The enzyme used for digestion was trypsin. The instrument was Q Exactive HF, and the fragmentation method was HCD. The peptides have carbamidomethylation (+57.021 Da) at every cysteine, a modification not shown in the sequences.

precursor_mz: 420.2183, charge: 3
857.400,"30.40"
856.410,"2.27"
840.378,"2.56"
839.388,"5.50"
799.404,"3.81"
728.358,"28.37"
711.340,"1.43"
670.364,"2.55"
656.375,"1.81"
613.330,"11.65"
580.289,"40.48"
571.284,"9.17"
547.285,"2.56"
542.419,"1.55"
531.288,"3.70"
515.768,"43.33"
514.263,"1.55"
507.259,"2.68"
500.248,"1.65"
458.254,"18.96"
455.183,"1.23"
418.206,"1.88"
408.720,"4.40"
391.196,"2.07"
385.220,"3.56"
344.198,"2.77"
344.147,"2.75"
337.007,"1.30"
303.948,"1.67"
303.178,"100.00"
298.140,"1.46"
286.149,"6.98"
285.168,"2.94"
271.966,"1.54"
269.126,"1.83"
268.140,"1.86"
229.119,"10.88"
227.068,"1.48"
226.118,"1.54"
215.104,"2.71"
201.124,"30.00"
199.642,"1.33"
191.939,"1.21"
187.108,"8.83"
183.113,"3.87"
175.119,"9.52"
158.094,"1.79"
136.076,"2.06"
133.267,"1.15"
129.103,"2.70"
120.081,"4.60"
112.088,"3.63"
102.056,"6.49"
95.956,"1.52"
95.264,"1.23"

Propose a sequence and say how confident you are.
VEDVERLDQR
How sure: 0.99

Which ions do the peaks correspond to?
m/z 175.119: y1
m/z 303.178: y2
m/z 418.206: y3
m/z 531.288: y4
m/z 344.198: y5(2+)
m/z 408.720: y6(2+)
m/z 458.254: y7(2+)
m/z 515.768: y8(2+)
m/z 580.289: y9(2+)
m/z 229.119: b2
m/z 344.147: b3
m/z 728.358: b6
m/z 158.094: y1-NH3
m/z 285.168: y2-H2O
m/z 286.149: y2-NH3
m/z 514.263: y4-NH3
m/z 670.364: y5-NH3
m/z 799.404: y6-NH3
m/z 507.259: y8-NH3(2+)
m/z 571.284: y9-H2O(2+)
m/z 201.124: a2
m/z 187.108: internal-DV-CO
m/z 215.104: internal-DV
m/z 385.220: internal-VER
m/z 500.248: internal-DVER
m/z 102.056: imm E
m/z 112.088: imm R-NH3